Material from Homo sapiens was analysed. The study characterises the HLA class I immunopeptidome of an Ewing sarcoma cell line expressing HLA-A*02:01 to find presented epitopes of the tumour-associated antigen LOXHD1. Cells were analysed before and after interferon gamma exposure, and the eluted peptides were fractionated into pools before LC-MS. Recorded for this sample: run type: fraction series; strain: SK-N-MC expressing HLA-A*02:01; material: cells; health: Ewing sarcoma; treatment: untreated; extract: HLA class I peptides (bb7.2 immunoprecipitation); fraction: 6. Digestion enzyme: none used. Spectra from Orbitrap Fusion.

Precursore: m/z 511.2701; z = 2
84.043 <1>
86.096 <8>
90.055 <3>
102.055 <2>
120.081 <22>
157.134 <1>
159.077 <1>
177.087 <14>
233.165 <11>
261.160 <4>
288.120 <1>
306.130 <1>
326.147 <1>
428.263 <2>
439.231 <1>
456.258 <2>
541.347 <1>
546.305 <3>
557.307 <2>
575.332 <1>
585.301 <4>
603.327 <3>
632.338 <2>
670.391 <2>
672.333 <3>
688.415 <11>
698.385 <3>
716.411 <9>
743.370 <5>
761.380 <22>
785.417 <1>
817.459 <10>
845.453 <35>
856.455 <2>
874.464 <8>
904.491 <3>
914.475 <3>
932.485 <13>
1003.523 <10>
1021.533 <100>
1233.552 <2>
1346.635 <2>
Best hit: FLERGLESA (0.99)
Mods: none
Molecular formula: C45H72N12O15
Mass error: +1.6 ppm
Cleavages seen: 8 of 8
Protein: Ribonuclease H2 subunit A (RNASEH2A, O75792)
Location: 288-296
Protein's organism: Homo sapiens
Residues the ladder does not order: none
Annotated peaks:
ion	m/z
imm. E-H2O	84.04
imm. L/I	86.10
y1	90.06
imm. E	102.06
imm. F	120.08
y2-H2O	159.08
y2	177.09
a2	233.17
b2	261.16
y3-H2O	288.12
y3	306.13
int. LERG	456.26
b4	546.31
a5	575.33
b5	603.33
y6	632.34
a6	688.42
b6	716.41
y7-H2O	743.37
y7	761.38
a7	817.46
b7	845.45
y8-H2O	856.46
y8	874.46
a8	904.49
b8-H2O	914.48
b8	932.49
parent	1021.53